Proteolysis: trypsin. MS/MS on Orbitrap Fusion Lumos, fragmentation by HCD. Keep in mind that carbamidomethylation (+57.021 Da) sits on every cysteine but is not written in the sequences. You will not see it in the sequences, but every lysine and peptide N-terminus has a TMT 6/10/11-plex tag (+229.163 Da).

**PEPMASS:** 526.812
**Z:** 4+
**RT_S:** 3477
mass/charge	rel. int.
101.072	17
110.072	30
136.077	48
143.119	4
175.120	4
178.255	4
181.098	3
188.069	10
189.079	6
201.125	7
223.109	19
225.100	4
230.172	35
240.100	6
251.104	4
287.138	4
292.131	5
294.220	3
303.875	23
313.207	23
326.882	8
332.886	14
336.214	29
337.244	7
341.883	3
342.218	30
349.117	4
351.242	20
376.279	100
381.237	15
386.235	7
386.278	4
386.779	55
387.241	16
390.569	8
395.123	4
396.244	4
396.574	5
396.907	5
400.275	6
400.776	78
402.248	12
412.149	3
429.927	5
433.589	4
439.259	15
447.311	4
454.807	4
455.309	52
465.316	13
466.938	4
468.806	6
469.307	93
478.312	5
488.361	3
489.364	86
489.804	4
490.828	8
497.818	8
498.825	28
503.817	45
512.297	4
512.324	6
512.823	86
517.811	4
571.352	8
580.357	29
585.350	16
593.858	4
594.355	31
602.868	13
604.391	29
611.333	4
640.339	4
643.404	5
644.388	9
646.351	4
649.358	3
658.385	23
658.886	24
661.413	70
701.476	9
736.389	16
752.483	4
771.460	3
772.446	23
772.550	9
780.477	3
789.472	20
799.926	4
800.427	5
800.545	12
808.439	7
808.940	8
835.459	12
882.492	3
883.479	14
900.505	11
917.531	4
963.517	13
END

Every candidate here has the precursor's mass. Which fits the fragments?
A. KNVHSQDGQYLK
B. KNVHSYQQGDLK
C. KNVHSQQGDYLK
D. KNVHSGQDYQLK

B, that is, KNVHSYQQGDLK. The b and y ions that match come to 13 for A, 20 for B, 12 for C and 14 for D.

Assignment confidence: 99%
Fragment matches:
101.07	immonium Q
110.07	immonium H
136.08	immonium Y
223.11	internal-SY-CO
225.10	internal-HS
230.17	whole tag
251.10	internal-SY
292.13	internal-YQ
294.22	b1^2
313.21	b4^3
342.22	b5^3
351.24	b2^2
376.28	y1
386.24	y5-H2O^2
396.57	b6^3
396.91	b6^3 13C
400.78	b3^2
439.26	b7^3
469.31	b4^2
489.36	y2
503.82	b5-H2O^2
512.82	b5^2
585.35	b6-H2O^2
594.36	b6^2
604.39	y3
643.40	y4-H2O
644.39	y4-NH3
658.39	b7^2
658.89	b7^2 13C
661.41	y4
701.48	b2
771.46	y5-H2O
772.45	y5-NH3
772.55	a3
789.47	y5
799.93	b10-NH3^2
800.43	b10-NH3^2 13C
800.55	b3
808.44	b10^2
808.94	b10^2 13C
900.51	y6-NH3
917.53	y6